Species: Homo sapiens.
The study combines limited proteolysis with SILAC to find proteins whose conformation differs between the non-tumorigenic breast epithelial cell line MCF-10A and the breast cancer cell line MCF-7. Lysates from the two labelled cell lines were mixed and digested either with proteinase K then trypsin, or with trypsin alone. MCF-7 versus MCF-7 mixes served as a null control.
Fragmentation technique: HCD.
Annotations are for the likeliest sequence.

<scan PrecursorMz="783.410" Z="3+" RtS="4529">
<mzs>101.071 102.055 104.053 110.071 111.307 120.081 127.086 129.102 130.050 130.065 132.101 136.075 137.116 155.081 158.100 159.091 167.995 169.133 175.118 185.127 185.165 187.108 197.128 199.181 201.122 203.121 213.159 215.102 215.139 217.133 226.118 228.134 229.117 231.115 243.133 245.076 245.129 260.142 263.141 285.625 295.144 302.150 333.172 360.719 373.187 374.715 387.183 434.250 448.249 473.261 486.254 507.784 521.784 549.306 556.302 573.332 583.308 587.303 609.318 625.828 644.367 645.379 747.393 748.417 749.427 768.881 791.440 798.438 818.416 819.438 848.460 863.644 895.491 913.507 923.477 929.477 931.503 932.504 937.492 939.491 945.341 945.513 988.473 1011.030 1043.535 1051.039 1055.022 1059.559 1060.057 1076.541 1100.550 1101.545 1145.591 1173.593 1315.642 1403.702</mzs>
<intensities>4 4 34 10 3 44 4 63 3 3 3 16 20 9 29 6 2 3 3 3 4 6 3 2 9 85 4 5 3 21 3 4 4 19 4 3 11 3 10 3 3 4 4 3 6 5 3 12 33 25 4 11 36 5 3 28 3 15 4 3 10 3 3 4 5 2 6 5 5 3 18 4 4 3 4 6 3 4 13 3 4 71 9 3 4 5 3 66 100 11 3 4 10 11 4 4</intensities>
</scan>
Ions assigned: {"175.118": "y1 +R", "573.332": "y5", "644.367": "y6 +A", "791.440": "y7 +F", "848.460": "y8 +G", "945.513": "y9 +P", "473.261": "y9(2+)", "1076.541": "y10 +M", "937.492": "y16(2+)", "1011.030": "y17(2+) +F", "1059.559": "y18(2+) +P", "231.115": "b2 +MV", "1403.702": "b11", "245.129": "y2-17", "556.302": "y5-17", "1051.039": "y18-17(2+)", "203.121": "a2", "127.086": "int(PG-28)", "155.081": "int(PG)", "169.133": "int(VP-28)", "197.128": "int(VP)", "215.139": "int(LT)", "295.144": "int(FF)", "302.150": "int(PGF)", "373.187": "int(PGFA)", "748.417": "int(PFPRLH)", "798.438": "int(PRLHFF)", "104.053": "imm M", "110.071": "imm H", "120.081": "imm F", "1060.057": "y18(2+) 13C"}
ID: MVPFPRLHFFMPGFAPLTSR, 0.99
PTMs: none
Calculated monoisotopic mass: 2347.2122 Da
Backbone bonds with an ion: 10 of 19
Order not shown by the fragments: M1-V2, P5-F10, P16-S19